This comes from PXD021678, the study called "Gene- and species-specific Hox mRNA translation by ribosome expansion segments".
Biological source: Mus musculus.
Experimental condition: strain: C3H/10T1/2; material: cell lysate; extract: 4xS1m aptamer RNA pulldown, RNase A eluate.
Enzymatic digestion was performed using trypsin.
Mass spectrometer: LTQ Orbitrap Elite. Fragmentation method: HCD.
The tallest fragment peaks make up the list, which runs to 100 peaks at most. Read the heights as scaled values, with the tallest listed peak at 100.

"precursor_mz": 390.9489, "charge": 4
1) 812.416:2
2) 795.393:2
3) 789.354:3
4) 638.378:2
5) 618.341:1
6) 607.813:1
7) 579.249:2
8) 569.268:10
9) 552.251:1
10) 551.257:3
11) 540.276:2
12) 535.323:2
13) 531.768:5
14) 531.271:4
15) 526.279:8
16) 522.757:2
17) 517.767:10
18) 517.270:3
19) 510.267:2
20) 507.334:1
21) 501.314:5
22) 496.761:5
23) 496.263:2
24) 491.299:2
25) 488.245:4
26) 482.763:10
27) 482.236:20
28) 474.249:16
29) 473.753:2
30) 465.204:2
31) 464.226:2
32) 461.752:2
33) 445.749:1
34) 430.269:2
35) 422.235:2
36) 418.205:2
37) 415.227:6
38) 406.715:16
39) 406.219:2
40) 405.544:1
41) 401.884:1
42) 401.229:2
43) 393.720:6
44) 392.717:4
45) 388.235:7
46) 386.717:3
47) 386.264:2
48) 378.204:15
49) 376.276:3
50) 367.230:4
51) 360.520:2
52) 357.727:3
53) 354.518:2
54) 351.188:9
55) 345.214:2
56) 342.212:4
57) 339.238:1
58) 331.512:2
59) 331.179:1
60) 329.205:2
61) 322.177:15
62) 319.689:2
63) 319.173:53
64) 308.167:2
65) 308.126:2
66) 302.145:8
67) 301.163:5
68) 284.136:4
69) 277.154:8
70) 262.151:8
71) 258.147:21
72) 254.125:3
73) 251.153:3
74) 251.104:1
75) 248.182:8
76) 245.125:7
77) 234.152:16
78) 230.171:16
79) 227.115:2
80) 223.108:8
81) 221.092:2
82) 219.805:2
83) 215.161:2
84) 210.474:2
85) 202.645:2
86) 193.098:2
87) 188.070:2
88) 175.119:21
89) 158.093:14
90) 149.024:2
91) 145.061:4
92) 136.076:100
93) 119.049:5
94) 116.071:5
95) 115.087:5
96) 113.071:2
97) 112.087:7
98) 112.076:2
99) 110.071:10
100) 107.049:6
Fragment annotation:
175.12: y1 +R
262.15: y2 +S
319.17: y3 +G
482.24: y4 +Y
569.27: y5 +S
789.35: y7 +GY
251.15: b2²⁺ +[TMT6plex]-RD
329.21: b3²⁺ +R
219.81: b3³⁺
386.72: b4²⁺ +D
258.15: b4³⁺
415.23: b5²⁺ +G
277.15: b5³⁺
496.76: b6²⁺ +Y
331.51: b6³⁺
540.28: b7²⁺ +S
360.52: b7³⁺
158.09: y1-NH3
245.13: y2-NH3
301.16: y3-H2O
302.15: y3-NH3
464.23: y4-H2O
551.26: y5-H2O
579.25: y10-H2O²⁺
378.20: b4-NH3²⁺
812.42: b5-NH3
406.22: b5-H2O²⁺
406.72: b5-NH3²⁺
488.25: b6-NH3²⁺
531.27: b7-H2O²⁺
145.06: internal GS
193.10: internal GY-CO
221.09: internal GY
223.11: internal YS-CO
251.10: internal YS
308.13: internal GYS
112.09: imm R-NH3
136.08: imm Y
230.17: tag ion
531.77: b7-H2O²⁺+i
Hits:
1. [TMT6plex]-RDRDGYSYGSR (prob. 99%)
PTMs: a TMT 6/10/11-plex tag on the N-terminus | Calculated mass: 1559.7644 Da | Matched intensity: 64% | Cleavages seen: 9 of 10 | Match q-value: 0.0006 | Protein match: Serine/arginine-rich splicing factor 6 (Srsf6, Q3TWW8) | Position in protein: 75-85 | Observed mass: 1559.766 Da | Stretches of unproven order: R1-D2